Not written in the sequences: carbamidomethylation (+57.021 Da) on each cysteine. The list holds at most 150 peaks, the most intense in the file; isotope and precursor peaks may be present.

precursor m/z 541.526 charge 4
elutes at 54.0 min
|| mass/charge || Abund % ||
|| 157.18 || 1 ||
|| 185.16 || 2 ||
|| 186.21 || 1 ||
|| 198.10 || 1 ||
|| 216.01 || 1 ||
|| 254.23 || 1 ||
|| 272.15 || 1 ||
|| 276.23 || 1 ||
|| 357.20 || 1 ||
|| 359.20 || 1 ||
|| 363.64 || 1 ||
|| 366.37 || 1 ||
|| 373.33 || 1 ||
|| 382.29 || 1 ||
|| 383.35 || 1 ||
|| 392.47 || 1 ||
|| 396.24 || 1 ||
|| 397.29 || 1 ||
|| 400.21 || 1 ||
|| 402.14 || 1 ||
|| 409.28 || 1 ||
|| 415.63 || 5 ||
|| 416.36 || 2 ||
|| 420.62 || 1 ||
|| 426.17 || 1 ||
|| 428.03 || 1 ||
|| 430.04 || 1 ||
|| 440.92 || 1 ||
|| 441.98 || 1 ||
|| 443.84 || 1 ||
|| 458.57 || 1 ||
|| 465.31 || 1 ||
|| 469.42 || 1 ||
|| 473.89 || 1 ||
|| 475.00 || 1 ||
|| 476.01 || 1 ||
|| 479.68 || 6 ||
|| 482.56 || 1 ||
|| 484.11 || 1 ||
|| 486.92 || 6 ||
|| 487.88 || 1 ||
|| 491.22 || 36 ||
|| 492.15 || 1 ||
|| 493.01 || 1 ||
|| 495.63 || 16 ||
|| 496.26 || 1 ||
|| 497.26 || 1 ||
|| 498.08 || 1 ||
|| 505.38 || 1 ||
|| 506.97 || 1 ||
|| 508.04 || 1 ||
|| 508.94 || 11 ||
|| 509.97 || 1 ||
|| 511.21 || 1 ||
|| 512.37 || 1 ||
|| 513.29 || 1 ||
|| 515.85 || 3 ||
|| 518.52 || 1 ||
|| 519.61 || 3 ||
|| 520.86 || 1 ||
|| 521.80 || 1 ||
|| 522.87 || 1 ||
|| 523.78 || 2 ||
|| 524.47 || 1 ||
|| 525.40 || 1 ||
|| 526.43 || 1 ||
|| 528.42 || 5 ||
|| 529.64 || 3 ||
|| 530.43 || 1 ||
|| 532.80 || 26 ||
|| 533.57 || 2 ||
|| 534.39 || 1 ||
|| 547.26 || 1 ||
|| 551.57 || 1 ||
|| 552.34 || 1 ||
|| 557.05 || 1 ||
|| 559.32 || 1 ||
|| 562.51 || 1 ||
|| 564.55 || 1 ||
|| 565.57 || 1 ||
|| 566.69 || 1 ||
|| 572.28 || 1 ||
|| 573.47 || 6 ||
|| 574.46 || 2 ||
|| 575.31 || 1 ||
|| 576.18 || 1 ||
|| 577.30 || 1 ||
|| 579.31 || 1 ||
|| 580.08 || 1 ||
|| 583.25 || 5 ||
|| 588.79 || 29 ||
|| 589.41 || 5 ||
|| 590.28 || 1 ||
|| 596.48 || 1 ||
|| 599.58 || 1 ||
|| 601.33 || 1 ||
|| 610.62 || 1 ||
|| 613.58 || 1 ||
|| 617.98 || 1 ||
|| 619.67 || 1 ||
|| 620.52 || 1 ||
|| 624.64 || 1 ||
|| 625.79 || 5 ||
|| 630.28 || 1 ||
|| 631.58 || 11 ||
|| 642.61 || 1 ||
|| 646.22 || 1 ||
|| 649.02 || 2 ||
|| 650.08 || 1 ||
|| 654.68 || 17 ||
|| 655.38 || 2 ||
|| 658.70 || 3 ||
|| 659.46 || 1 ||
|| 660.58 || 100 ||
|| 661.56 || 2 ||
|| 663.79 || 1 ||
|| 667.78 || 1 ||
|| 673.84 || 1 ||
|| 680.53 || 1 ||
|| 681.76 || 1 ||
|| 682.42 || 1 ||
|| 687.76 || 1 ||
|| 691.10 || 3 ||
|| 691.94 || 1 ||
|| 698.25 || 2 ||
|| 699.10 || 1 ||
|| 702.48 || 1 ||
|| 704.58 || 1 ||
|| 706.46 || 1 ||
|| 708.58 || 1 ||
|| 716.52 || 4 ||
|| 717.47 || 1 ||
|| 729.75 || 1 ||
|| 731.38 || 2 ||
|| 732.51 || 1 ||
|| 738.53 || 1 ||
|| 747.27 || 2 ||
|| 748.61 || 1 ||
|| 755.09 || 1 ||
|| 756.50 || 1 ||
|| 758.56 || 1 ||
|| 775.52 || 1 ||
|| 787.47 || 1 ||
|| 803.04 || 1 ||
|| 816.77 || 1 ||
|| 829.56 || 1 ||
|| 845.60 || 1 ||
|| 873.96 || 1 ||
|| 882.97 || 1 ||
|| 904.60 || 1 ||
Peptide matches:
#1 ALSQFGKDGNEGEVPFKPSR [firm]
Modified residues: none | Intensity explained: 45% | Cleavages seen: 7 of 19 | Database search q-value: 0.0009 | Protein: Aconitate hydratase A (acnA, P63433) | Location: 66-85
Explained peaks: 185.16 (b_2), 508.94 (y_9²⁺), 573.47 (y_10²⁺), 588.79 (y_16³⁺), 631.58 (y_17³⁺), 654.68 (y_18-H2O³⁺ or y_18-NH3³⁺), 660.58 (y_18³⁺), 698.25 (y_19³⁺), 716.52 (y_13²⁺)

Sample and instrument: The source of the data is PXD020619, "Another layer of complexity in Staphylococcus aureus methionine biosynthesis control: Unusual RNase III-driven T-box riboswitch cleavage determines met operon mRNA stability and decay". Taxonomy: Staphylococcus aureus subsp. aureus str. Newman. Sample details: strain: Newman; material: cells; medium: chemically defined medium without methionine; treatment: methionine addition after methionine deprivation; dose: 10 mM methionine; time: 60 min after methionine addition; method: Orbitrap Elite, label-free. Proteins were cut into peptides with trypsin. The data were collected using CID fragmentation. The fragment scans are low resolution (about ±0.5 m/z).